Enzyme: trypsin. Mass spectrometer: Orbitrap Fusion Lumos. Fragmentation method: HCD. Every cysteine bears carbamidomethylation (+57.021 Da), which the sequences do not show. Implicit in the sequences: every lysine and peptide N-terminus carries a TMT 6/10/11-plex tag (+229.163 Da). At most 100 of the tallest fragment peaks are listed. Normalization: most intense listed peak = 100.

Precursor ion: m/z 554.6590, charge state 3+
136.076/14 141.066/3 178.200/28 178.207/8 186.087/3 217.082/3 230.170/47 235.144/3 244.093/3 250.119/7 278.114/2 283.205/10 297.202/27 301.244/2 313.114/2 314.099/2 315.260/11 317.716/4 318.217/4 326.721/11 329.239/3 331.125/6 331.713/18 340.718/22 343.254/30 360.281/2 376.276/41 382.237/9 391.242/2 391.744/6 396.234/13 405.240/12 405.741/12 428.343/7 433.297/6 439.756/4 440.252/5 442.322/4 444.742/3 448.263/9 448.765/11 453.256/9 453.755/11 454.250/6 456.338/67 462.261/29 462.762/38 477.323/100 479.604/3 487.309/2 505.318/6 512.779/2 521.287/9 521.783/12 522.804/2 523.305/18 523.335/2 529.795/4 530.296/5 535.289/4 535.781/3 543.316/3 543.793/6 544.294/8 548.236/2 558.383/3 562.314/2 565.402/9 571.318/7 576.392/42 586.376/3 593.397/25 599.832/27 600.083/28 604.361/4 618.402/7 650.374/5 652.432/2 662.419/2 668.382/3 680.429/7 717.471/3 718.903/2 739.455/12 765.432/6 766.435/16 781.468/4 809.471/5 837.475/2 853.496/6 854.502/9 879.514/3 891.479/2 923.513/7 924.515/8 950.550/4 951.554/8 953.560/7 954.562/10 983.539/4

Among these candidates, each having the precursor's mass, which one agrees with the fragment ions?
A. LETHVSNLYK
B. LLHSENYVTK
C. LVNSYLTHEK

Choice B (LLHSENYVTK). Matched b and y fragment ions: 8 for A, 17 for B and 4 for C.

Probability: 0.99
What each peak is:
  376.28 y1
  477.32 y2
  576.39 y3
  739.46 y4
  853.50 y5
  535.29 y7++
  343.25 b1
  456.34 b2
  593.40 b3
  297.20 b3++
  680.43 b4
  340.72 b4++
  809.47 b5
  405.24 b5++
  923.51 b6
  462.26 b6++
  543.79 b7++
  558.38 y3-H2O
  662.42 b4-H2O
  331.71 b4-H2O++
  396.23 b5-H2O++
  453.26 b6-H2O++
  315.26 a1
  428.34 a2
  565.40 a3
  652.43 a4
  217.08 internal SE
  244.09 internal EN
  250.12 internal NY-CO
  278.11 internal NY
  313.11 internal SEN-H2O
  331.13 internal SEN
  136.08 imm Y
  230.17 whole tag
  405.74 b5++ M+1
  544.29 b7++ M+1